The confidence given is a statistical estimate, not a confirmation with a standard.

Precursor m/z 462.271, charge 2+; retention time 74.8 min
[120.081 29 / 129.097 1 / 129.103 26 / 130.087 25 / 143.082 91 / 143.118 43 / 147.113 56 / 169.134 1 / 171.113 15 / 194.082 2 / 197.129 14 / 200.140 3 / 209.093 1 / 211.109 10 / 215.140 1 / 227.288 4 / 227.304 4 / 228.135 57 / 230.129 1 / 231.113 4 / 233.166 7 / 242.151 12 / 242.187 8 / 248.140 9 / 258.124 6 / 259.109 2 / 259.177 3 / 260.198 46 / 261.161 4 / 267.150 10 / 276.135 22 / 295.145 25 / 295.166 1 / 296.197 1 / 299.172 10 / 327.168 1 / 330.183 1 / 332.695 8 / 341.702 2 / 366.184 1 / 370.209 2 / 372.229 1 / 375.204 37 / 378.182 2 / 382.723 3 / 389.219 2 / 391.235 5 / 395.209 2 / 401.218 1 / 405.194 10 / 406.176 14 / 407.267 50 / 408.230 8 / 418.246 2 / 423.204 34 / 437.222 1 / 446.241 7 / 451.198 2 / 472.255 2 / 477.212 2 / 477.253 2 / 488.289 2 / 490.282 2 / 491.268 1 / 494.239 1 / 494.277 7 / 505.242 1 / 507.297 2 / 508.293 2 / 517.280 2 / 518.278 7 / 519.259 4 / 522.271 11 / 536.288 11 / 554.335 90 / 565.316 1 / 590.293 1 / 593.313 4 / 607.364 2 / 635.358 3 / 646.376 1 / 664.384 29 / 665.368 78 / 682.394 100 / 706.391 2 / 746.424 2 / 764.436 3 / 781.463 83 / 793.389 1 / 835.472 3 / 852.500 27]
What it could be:
* AAVQFFLK (99%)
Formula: C46H70N10O10
Calculated monoisotopic mass: 922.5276 Da
Explained intensity: 85%
Bond coverage: 7 of 7
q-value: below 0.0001
Precursor neutral mass: 922.527 Da
Residues the ladder does not order: none
Fragment ions:
m/z 120.081: immonium F
m/z 129.103: y1-H2O
m/z 130.087: y1-NH3
m/z 143.082: b2
m/z 143.118: internal-AV-CO
m/z 147.113: y1
m/z 171.113: internal-AV
m/z 200.140: internal-VQ-CO
m/z 228.135: internal-VQ
m/z 233.166: internal-FL-CO
m/z 242.151: b3
m/z 242.187: y2-H2O
m/z 248.140: internal-QF-CO
m/z 260.198: y2
m/z 261.161: internal-FL
m/z 267.150: internal-FF-CO
m/z 276.135: internal-QF
m/z 295.145: internal-FF
m/z 299.172: internal-AVQ
m/z 341.702: y5^2
m/z 370.209: b4
m/z 375.204: internal-VQF
m/z 382.723: y6-NH3^2
m/z 391.235: y6^2
m/z 407.267: y3
m/z 408.230: internal-FFL
m/z 423.204: internal-QFF
m/z 446.241: internal-AVQF
m/z 517.280: b5
m/z 522.271: internal-VQFF
m/z 536.288: internal-QFFL
m/z 554.335: y4
m/z 665.368: y5-NH3
m/z 682.394: y5
m/z 764.436: y6-NH3
m/z 781.463: y6
m/z 835.472: y7-NH3
m/z 852.500: y7

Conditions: organism=Arabidopsis thaliana. Sample conditions: strain: Col-0; material: seedlings, 7-day-old; extract: streptavidin pull-down of biotinylated proteins, on-bead trypsin digest. Proteins were proteolysed with trypsin. Recorded with HCD fragmentation (instrument: Orbitrap Exploris 480).